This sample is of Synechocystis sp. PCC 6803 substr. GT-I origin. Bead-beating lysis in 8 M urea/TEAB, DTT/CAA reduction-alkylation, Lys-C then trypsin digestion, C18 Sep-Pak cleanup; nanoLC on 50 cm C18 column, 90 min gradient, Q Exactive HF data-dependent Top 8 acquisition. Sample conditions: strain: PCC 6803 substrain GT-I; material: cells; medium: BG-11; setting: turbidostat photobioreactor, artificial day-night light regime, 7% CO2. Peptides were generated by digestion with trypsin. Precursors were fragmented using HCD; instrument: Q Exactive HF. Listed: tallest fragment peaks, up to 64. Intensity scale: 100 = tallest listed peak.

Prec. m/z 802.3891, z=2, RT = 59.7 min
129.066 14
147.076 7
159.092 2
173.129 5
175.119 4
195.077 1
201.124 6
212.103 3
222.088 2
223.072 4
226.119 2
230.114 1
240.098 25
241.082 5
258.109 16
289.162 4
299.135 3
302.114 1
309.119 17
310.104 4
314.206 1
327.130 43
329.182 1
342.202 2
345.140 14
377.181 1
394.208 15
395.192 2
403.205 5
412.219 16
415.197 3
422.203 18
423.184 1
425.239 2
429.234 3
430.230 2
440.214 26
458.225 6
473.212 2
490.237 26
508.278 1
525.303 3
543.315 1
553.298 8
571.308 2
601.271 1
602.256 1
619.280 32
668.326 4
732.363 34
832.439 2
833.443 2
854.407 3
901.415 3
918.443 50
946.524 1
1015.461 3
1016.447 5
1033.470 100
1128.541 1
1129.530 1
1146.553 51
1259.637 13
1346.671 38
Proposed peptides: {"EQSLIDWLESNNR": "99%"}
Elemental formula: C68H106N20O25
Theoretical neutral mass: 1602.7638 Da
Precursor mass error: -0.1 ppm
Matched intensity: 82%
From protein: Ssl0242 protein (ssl0242, P74470)
Taxon: Synechocystis sp.
Precursor neutral mass: 1602.764 Da
Fragment ions:
mz,ion
175.119,y1+
289.162,y2+
403.205,y3+
490.237,y4+
619.280,y5+
732.363,y6+
918.443,y7+
1033.470,y8+
1146.553,y9+
1259.637,y10+
1346.671,y11+
258.109,b2+
345.140,b3+
458.225,b4+
571.308,b5+
473.212,y4-NH3+
601.271,y5-H2O+
602.256,y5-NH3+
901.415,y7-NH3+
1015.461,y8-H2O+
1016.447,y8-NH3+
1128.541,y9-H2O+
1129.530,y9-NH3+
240.098,b2-H2O+
241.082,b2-NH3+
327.130,b3-H2O+
440.214,b4-H2O+
553.298,b5-H2O+
668.326,b6-H2O+
854.407,b7-H2O+
230.114,a2+
430.230,a4+
543.315,a5+
173.129,int(SL-CO)
201.124,int(SL)
302.114,int(DW)
314.206,int(SLI)
329.182,int(QSL)
342.202,int(LID)
415.197,int(IDW)
429.234,int(SLID)
159.092,immonium W